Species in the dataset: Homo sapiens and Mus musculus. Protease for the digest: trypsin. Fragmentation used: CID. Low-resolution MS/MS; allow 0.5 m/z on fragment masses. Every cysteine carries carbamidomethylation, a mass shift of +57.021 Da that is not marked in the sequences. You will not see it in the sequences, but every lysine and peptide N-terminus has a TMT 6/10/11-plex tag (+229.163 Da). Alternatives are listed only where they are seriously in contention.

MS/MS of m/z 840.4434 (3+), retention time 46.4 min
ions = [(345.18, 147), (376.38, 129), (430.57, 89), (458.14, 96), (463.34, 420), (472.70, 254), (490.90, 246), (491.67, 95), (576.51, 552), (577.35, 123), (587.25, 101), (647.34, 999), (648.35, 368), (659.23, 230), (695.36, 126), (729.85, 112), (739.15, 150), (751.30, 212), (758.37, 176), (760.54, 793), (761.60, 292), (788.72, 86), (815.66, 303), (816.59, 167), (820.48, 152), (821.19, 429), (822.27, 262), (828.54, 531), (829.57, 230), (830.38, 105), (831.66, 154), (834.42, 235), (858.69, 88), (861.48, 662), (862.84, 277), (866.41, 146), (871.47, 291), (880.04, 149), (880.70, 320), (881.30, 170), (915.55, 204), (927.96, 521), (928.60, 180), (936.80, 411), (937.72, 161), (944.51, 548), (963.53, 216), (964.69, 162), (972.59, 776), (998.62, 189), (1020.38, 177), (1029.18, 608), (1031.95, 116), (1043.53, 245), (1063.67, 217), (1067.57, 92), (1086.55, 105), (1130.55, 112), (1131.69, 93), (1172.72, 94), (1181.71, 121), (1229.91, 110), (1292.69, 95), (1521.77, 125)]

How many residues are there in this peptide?
Residues: 20.

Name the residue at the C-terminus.
K = lysine.

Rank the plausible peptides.
DISNVGEVSCGSSHTIALSK
Assignment confidence: near certain

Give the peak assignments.
b1+ = 345.18, y1+ = 376.38, b2+ or y11-H2O+++ = 458.14, y2+ = 463.34, y3+ = 576.51, y3+ iso1 = 577.35, y4+ = 647.34, y4+ iso1 = 648.35, b4+ or y17+++ = 659.23, y11++ = 695.36, y12++ = 739.15, b5+ = 758.37, y5+ = 760.54, y13++ = 788.72, b6+ = 815.66, b6+ iso1 = 816.59, b14-H2O++ = 821.19, y6+ = 861.48, b15-H2O++ = 871.47, b15++ = 880.70, b16-H2O++ = 927.96, b16++ = 936.80, b7+ = 944.51, b17-H2O++ = 963.53, b17++ = 972.59, y7+ = 998.62, b18++ = 1029.18, y18++ = 1031.95, b8+ = 1043.53, b19-H2O++ = 1063.67, y8-H2O+ = 1067.57, b9+ = 1130.55, b9+ iso1 = 1131.69, y9+ = 1172.72, y10+ = 1229.91, b13+ = 1521.77

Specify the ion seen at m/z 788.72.
The peak at m/z 788.72 belongs to y13++, i.e. the last 13 residues (VSCGSSHTIALSK), charge 2+.